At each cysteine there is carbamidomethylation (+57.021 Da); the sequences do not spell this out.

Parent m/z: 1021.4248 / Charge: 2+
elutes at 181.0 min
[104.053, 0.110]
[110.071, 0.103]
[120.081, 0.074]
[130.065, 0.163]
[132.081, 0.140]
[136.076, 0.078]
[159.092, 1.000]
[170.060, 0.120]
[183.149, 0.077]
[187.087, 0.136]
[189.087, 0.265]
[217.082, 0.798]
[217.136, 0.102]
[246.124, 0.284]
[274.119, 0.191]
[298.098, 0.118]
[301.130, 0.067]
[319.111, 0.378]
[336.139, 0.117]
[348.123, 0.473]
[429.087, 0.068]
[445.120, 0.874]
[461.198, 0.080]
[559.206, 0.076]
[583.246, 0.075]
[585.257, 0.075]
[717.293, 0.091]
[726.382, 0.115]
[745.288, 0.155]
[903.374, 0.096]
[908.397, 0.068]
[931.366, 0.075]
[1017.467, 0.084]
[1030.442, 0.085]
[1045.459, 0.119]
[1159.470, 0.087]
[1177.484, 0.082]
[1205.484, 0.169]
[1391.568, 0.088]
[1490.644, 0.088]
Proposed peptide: SEMIWNFHCWVESWM, secure, 99%
Theoretical neutral mass: 2040.8321 Da | Matched intensity: 61% | Bond coverage: 8 of 14 | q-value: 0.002
Matched peaks:
- 104.053: M immonium
- 110.071: H immonium
- 120.081: F immonium
- 159.092: W immonium
- 189.087: a(2)
- 217.082: b(2)
- 246.124: int. SW-CO
- 274.119: int. SW
- 298.098: int. HC
- 301.130: int. WN
- 336.139: y(2)
- 348.123: b(3)
- 559.206: int. NFHC
- 583.246: int. HCWV
- 585.257: int. WNFH
- 908.397: b(7)
- 1017.467: a(8)
- 1045.459: b(8)
- 1177.484: a(9)
- 1205.484: b(9)
- 1391.568: b(10)
- 1490.644: b(11)

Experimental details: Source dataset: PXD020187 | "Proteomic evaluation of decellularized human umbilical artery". Source organism: Homo sapiens. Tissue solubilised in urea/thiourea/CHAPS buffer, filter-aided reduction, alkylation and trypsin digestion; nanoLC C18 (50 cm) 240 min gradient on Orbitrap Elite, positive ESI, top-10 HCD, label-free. Conditions of this sample: material: umbilical artery; treatment: decellularized (CHAPS then SDS detergent). The proteins underwent trypsin digestion. The peptide ions were fragmented by HCD.